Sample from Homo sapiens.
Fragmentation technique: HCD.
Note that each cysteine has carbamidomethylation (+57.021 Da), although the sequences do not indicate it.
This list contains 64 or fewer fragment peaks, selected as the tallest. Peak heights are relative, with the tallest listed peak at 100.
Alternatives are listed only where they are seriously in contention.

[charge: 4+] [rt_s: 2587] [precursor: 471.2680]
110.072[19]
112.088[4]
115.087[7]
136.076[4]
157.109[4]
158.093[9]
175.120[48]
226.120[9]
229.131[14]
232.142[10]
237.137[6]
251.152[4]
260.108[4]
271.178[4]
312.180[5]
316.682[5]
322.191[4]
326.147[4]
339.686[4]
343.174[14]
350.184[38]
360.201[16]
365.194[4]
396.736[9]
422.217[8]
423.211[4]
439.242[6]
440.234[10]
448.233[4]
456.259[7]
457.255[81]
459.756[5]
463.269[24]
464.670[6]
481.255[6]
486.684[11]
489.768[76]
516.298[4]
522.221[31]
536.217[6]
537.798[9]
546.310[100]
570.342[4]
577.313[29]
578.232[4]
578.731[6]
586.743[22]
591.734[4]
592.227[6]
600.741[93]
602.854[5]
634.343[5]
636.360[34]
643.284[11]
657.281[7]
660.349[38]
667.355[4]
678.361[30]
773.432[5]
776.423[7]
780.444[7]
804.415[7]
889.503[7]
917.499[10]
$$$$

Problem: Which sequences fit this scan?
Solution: (+42.01)-AVHLNTLLGERPVQHR, probability 99%

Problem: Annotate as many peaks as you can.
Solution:
- imm(H), 110.072
- imm(R-NH3), 112.088
- y1-H2O, 157.109
- y1-NH3, 158.093
- y1, 175.120
- VH internal, 237.137
- HL internal, 251.152
- y2, 312.180
- a3, 322.191
- b6^2+, 339.686
- GER internal, 343.174
- b3, 350.184
- HLN internal, 365.194
- y6^2+, 396.736
- y3-NH3, 423.211
- y3, 440.234
- LGER internal, 456.259
- b4, 463.269
- y8-NH3^2+, 481.255
- y8^2+, 489.768
- y9-NH3^2+, 537.798
- y9^2+, 546.310
- b5, 577.313
- y10^2+, 602.854
- y5, 636.360
- b6-H2O, 660.349
- b6, 678.361
- b7-H2O, 773.432